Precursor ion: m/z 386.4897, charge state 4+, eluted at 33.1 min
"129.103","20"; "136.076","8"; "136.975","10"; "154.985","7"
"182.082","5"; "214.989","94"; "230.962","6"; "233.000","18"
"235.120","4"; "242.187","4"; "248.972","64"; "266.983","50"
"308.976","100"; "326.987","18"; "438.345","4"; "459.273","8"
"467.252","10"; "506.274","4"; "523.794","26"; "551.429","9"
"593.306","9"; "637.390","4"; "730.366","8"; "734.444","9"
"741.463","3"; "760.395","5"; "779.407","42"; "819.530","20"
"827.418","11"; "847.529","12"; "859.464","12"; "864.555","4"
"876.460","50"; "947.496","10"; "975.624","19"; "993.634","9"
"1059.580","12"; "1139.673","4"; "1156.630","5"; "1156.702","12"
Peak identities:
136.076	Y immonium
242.187	b2
779.407	y6
876.460	y7
947.496	y8
1156.630	y10-NH3
Top hit: KIKIIAPPERKYS, 0.90
Chemical formula: C72H123N19O18; Precursor mass error: +0.2 ppm; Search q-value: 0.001; Order not fixed by the main ion series: K1-I2, K3-I5, P8-S13

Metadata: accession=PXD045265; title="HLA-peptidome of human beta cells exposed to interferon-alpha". Origin (species): Homo sapiens. Experimental condition: strain: ECN90 beta-cell line; material: pancreatic beta cells; treatment: interferon-alpha; fraction: odd HPLC fractions pool. Peptides analyzed as is, no protease digest. MS instrument: Q Exactive HF.